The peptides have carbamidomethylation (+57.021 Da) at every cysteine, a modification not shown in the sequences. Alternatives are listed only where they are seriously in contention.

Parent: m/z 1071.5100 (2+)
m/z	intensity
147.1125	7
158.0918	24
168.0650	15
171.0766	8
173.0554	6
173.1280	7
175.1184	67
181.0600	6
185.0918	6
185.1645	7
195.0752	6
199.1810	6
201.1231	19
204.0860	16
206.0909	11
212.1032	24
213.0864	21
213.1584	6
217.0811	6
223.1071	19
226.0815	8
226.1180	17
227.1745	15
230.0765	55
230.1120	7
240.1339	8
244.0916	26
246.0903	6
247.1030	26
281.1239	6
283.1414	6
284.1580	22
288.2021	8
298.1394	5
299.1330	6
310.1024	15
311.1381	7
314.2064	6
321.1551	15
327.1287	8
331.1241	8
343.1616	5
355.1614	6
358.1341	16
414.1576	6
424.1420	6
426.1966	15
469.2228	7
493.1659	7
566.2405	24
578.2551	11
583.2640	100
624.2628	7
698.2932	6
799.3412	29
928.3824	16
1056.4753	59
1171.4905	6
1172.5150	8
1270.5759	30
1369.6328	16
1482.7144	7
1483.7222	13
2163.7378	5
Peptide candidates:
1. GGDQTSLLVVDKETDNMYR via the M+1 peak, 0.90
Mods: none
Formula: C89H145N25O34S
Intensity explained: 66%
Ions assigned:
| m/z | ion |
|---|---|
| 158.0918 | y1-NH3 |
| 173.0554 | internal GD |
| 173.1280 | internal SL-CO |
| 175.1184 | y1 |
| 185.1645 | internal LV-CO |
| 199.1810 | internal LL-CO |
| 201.1231 | internal SL |
| 212.1032 | internal QT-H2O |
| 213.1584 | internal LV |
| 217.0811 | internal TD |
| 227.1745 | internal LL |
| 230.0765 | b3 |
| 230.1120 | internal QT |
| 244.0916 | internal DQ |
| 246.0903 | internal NM |
| 314.2064 | internal SLL |
| 321.1551 | y2-NH3 |
| 331.1241 | internal TDN |
| 358.1341 | b4 |
| 469.2228 | y3 |
| 566.2405 | y4-NH3 |
| 583.2640 | y4 |
| 698.2932 | y5 |
| 799.3412 | y6 |
| 928.3824 | y7 |
| 1056.4753 | y8 |
| 1171.4905 | y9 |
| 1270.5759 | y10 |
| 1369.6328 | y11 |
| 1482.7144 | y12 |
| 1483.7222 | y12 iso1 |

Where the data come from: The sample was prepared from Homo sapiens. Experimental condition: material: urinary exosomes. enzyme=trypsin. Acquired with HCD fragmentation.